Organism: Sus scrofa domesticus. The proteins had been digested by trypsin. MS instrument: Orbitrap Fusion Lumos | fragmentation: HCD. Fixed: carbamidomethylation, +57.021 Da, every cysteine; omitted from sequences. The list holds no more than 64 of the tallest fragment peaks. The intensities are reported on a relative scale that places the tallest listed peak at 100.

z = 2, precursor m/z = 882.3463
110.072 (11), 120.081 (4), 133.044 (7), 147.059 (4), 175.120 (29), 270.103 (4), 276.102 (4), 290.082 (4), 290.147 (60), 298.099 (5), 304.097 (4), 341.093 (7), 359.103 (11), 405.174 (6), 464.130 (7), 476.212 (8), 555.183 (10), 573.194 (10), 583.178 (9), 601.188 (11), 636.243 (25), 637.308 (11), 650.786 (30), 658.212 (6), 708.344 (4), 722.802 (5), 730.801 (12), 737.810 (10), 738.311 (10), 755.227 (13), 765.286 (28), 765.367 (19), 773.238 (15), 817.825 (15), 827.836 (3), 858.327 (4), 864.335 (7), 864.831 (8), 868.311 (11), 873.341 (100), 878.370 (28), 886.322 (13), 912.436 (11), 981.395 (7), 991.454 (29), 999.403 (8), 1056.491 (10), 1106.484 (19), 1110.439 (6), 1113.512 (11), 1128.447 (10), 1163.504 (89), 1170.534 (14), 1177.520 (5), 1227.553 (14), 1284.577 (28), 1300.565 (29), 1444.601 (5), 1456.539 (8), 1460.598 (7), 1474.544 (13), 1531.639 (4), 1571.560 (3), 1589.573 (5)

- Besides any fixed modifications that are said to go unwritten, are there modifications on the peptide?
  Yes, as follows: methylation on E1.

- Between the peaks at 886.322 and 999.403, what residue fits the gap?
  They sit 113.081 apart, and that matches leucine or isoleucine (L/I) (residue mass 113.084).

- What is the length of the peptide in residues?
  Peptide length = 14 residues.

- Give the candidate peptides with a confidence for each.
  E[Methyl]CCHGDLLECADDR (fairly confident)

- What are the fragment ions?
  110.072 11 immonium H
120.081 4 ?
133.044 7 immonium C(cam)
147.059 4 ?
175.120 29 y1
270.103 4 internal CH-CO
276.102 4 a2
290.082 4 internal EC
290.147 60 y2
298.099 5 internal CH
304.097 4 b2
341.093 7 ?
359.103 11 ?
405.174 6 y3
464.130 7 b3
476.212 8 y4
555.183 10 ?
573.194 10 a4
583.178 9 b4-H2O
601.188 11 b4
636.243 25 y5
637.308 11 ?
650.786 30 y11++
658.212 6 b5
708.344 4 ?
722.802 5 ?
730.801 12 y12++
737.810 10 ?
738.311 10 ?
755.227 13 b6-H2O
765.286 28 y6
765.367 19 ?
773.238 15 b6
817.825 15 ?
827.836 3 ?
858.327 4 a7
864.335 7 ?
864.831 8 ?
868.311 11 b7-H2O
873.341 100 prec-H2O++
878.370 28 y7
886.322 13 b7
912.436 11 ?
981.395 7 b8-H2O
991.454 29 y8
999.403 8 b8
1056.491 10 ?
1106.484 19 y9
1110.439 6 b9-H2O
1113.512 11 ?
1128.447 10 b9
1163.504 89 y10
1170.534 14 ?
1177.520 5 ?
1227.553 14 ?
1284.577 28 ?
1300.565 29 y11
1444.601 5 ?
1456.539 8 b12-H2O
1460.598 7 y12
1474.544 13 b12
1531.639 4 ?
1571.560 3 b13-H2O
1589.573 5 b13

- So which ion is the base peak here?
  m/z 873.341 is identified as prec-H2O++, representing the whole peptide after loss of water.